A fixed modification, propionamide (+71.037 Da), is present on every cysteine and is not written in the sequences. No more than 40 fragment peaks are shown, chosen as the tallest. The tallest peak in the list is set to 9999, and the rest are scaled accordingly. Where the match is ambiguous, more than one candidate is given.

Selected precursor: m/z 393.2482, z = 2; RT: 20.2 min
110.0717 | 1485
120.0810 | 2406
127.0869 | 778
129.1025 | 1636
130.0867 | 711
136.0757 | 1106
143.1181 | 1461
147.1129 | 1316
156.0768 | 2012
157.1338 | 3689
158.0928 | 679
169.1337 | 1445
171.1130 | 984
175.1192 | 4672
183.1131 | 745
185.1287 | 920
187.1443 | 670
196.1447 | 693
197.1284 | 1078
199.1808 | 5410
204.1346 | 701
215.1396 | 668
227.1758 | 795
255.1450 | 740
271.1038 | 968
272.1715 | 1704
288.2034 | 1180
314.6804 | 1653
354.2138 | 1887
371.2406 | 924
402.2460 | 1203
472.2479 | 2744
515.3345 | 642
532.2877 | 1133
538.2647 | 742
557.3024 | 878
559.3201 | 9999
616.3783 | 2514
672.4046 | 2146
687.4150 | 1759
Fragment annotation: 158.09 y1-NH3, 175.12 y1, 199.18 a2, 227.18 b2, 354.21 y3-NH3, 371.24 y3, 559.32 y5, 672.40 y6
Rank 1: IISTPVR
Confidence in the match: 0.55
Next best: LLEAALR, 0.05

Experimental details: Proteins were cut into peptides with trypsin. The instrument used was Q Exactive.